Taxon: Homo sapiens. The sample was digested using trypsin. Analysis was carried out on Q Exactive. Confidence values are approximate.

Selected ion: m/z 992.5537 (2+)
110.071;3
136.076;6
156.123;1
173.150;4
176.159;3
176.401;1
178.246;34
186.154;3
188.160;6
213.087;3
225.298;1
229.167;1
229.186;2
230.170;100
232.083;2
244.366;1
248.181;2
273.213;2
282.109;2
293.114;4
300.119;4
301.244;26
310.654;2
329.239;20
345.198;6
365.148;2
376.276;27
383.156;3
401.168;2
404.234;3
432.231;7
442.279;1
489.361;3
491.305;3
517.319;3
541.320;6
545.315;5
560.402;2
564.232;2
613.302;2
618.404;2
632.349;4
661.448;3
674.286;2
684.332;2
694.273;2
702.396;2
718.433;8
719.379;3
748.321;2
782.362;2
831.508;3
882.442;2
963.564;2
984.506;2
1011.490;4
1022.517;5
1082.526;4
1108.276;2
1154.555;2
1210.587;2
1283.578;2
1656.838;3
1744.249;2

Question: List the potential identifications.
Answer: [TMT6plex]-DSISSYEAQITALK[TMT6plex] [secure, 99%]

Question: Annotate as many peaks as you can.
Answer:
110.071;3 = none
136.076;6 = imm Y
156.123;1 = none
173.150;4 = none
176.159;3 = none
176.401;1 = none
178.246;34 = none
186.154;3 = none
188.160;6 = none
213.087;3 = none
225.298;1 = none
229.167;1 = none
229.186;2 = none
230.170;100 = whole tag
232.083;2 = none
244.366;1 = none
248.181;2 = none
273.213;2 = none
282.109;2 = none
293.114;4 = none
300.119;4 = none
301.244;26 = none
310.654;2 = none
329.239;20 = none
345.198;6 = b1
365.148;2 = none
376.276;27 = y1
383.156;3 = none
401.168;2 = none
404.234;3 = a2
432.231;7 = b2
442.279;1 = none
489.361;3 = y2
491.305;3 = none
517.319;3 = a3
541.320;6 = none
545.315;5 = b3
560.402;2 = y3
564.232;2 = none
613.302;2 = none
618.404;2 = none
632.349;4 = b4
661.448;3 = y4
674.286;2 = none
684.332;2 = none
694.273;2 = none
702.396;2 = none
718.433;8 = none
719.379;3 = b5
748.321;2 = none
782.362;2 = none
831.508;3 = none
882.442;2 = b6
963.564;2 = none
984.506;2 = none
1011.490;4 = b7
1022.517;5 = none
1082.526;4 = b8
1108.276;2 = none
1154.555;2 = none
1210.587;2 = b9
1283.578;2 = none
1656.838;3 = none
1744.249;2 = none

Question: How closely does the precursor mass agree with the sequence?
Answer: The computed m/z is 992.5538; the error is therefore -0.1 ppm.

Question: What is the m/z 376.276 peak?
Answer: The identity of the m/z 376.276 peak is y1: the last residue (K), charge 1+.

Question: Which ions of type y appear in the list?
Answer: y1, y2, y3 and y4.

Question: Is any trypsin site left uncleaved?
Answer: No missed cleavages.